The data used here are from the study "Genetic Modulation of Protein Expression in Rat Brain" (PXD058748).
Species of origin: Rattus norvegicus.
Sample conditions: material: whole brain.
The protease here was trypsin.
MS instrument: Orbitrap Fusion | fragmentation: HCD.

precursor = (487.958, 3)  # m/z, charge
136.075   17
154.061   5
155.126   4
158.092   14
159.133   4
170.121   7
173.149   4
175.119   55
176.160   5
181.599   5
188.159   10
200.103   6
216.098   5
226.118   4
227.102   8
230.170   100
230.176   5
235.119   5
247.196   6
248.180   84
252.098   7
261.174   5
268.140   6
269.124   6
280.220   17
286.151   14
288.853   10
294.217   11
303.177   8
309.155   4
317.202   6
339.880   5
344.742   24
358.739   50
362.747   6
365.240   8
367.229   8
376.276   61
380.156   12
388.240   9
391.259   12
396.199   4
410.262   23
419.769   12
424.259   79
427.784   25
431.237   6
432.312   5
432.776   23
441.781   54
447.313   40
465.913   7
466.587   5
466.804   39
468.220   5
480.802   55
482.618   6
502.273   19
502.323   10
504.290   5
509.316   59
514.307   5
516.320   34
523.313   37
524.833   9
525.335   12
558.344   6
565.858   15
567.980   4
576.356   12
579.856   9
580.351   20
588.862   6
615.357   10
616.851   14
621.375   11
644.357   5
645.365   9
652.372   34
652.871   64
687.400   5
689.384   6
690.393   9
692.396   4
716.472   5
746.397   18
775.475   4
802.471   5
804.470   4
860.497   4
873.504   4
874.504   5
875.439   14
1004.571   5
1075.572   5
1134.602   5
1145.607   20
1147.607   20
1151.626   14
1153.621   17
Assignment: [TMT6plex]-K[TMT6plex]EMIAQQR
Assignment confidence: near certain, 99%
Modified residues: a TMT 6/10/11-plex tag on the N-terminus and a TMT 6/10/11-plex tag on K1
Monoisotopic mass: 1460.8539 Da
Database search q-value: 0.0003
Source protein: Survival of motor neuron-related-splicing factor 30 (Smndc1, Q4QQU6)
Protein positions: 143-150
Organism: Rattus norvegicus
Observed mass: 1460.852 Da
Order not fixed by the main ion series: none
Peak assignments: y1-NH3 = 158.09, y1 = 175.12, intact tag = 230.17, y2-NH3 = 286.15, b1++ = 294.22, y2 = 303.18, b2++ = 358.74, b3++ = 424.26, y3 = 431.24, b4++ = 480.80, y4 = 502.27, b5++ = 516.32, b6++ = 580.35, y5 = 615.36, b2 = 716.47, y6 = 746.40, y7 = 875.44